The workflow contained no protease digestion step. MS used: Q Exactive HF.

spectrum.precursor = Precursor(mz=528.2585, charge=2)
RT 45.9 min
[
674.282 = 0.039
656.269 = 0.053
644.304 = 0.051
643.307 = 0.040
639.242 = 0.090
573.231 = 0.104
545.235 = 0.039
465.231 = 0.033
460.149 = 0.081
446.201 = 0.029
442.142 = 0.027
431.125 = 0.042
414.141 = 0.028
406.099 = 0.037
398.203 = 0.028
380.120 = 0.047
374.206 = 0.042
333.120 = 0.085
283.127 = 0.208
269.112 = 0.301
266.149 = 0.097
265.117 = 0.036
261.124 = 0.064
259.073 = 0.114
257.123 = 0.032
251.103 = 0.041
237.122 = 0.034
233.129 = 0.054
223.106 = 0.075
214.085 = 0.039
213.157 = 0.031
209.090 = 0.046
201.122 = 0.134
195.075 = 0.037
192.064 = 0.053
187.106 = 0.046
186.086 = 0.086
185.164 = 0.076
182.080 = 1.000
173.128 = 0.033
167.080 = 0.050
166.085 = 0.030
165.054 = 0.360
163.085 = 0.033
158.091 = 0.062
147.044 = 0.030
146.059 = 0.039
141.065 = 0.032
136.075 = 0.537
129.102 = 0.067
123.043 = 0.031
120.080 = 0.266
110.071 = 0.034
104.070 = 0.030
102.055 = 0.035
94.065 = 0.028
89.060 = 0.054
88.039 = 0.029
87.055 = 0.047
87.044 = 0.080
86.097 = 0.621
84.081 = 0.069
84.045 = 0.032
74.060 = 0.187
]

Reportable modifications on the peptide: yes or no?
Yes, namely oxidation on M3.

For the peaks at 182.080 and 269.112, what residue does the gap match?
Gap: 87.032 | Match: serine (S) | Residue mass: 87.032

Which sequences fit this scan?
GQM(ox)LLEVSY (confidence 99%)

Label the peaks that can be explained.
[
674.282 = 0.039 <unknown>
656.269 = 0.053 <unknown>
644.304 = 0.051 <unknown>
643.307 = 0.040 <unknown>
639.242 = 0.090 <unknown>
573.231 = 0.104 <unknown>
545.235 = 0.039 <unknown>
465.231 = 0.033 <unknown>
460.149 = 0.081 <unknown>
446.201 = 0.029 <b4>
442.142 = 0.027 <unknown>
431.125 = 0.042 <unknown>
414.141 = 0.028 <unknown>
406.099 = 0.037 <unknown>
398.203 = 0.028 <unknown>
380.120 = 0.047 <unknown>
374.206 = 0.042 <int. M(ox)LL>
333.120 = 0.085 <b3>
283.127 = 0.208 <unknown>
269.112 = 0.301 <y2>
266.149 = 0.097 <unknown>
265.117 = 0.036 <unknown>
261.124 = 0.064 <int. M(ox)L>
259.073 = 0.114 <unknown>
257.123 = 0.032 <unknown>
251.103 = 0.041 <y2-18>
237.122 = 0.034 <unknown>
233.129 = 0.054 <int. M(ox)L-28>
223.106 = 0.075 <unknown>
214.085 = 0.039 <unknown>
213.157 = 0.031 <unknown>
209.090 = 0.046 <unknown>
201.122 = 0.134 <unknown>
195.075 = 0.037 <unknown>
192.064 = 0.053 <unknown>
187.106 = 0.046 <int. VS>
186.086 = 0.086 <b2>
185.164 = 0.076 <unknown>
182.080 = 1.000 <y1>
173.128 = 0.033 <unknown>
167.080 = 0.050 <unknown>
166.085 = 0.030 <unknown>
165.054 = 0.360 <unknown>
163.085 = 0.033 <unknown>
158.091 = 0.062 <a2>
147.044 = 0.030 <unknown>
146.059 = 0.039 <unknown>
141.065 = 0.032 <unknown>
136.075 = 0.537 <imm. Y>
129.102 = 0.067 <unknown>
123.043 = 0.031 <unknown>
120.080 = 0.266 <unknown>
110.071 = 0.034 <unknown>
104.070 = 0.030 <unknown>
102.055 = 0.035 <imm. E>
94.065 = 0.028 <unknown>
89.060 = 0.054 <unknown>
88.039 = 0.029 <unknown>
87.055 = 0.047 <unknown>
87.044 = 0.080 <unknown>
86.097 = 0.621 <imm. L/I>
84.081 = 0.069 <unknown>
84.045 = 0.032 <imm. E-18>
74.060 = 0.187 <unknown>
]

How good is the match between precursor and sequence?
Compared with the calculated m/z (528.2575), the error amounts to +1.8 ppm.

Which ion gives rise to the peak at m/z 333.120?
The annotation at m/z 333.120 is b3, which stands for the first 3 residues (GQM), charge 1+.

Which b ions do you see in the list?
b2, b3 and b4.